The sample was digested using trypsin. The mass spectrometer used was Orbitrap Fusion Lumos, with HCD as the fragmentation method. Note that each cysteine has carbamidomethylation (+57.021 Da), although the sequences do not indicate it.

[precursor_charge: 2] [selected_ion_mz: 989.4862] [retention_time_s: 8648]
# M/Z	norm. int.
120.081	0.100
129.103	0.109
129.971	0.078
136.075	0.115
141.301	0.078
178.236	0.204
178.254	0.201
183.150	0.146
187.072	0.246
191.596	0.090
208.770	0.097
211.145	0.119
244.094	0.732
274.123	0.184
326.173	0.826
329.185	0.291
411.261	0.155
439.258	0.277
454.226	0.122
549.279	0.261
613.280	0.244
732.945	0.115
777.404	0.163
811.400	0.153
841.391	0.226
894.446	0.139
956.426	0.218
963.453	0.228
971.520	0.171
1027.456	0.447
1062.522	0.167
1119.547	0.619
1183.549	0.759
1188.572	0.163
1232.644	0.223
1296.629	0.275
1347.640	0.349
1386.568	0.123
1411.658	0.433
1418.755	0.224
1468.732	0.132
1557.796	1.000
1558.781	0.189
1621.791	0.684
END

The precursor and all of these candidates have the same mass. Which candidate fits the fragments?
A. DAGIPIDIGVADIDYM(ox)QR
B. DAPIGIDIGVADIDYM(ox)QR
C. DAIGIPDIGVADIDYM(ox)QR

Answer: A

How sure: 99%
Annotated peaks: 136.08 (imm Y), 183.15 (internal IP-CO), 187.07 (b2), 211.15 (internal IP), 244.09 (b3), 326.17 (internal PID), 439.26 (internal IPID), 454.23 (b5), 549.28 (y4-CH4SO), 613.28 (y4), 811.40 (y14^2), 841.39 (y6), 956.43 (y7), 963.45 (y8-CH4SO), 1027.46 (y8), 1062.52 (y9-CH4SO), 1119.55 (y10-CH4SO), 1183.55 (y10), 1232.64 (b13-H2O), 1296.63 (y11), 1411.66 (y12), 1557.80 (y14-CH4SO), 1621.79 (y14)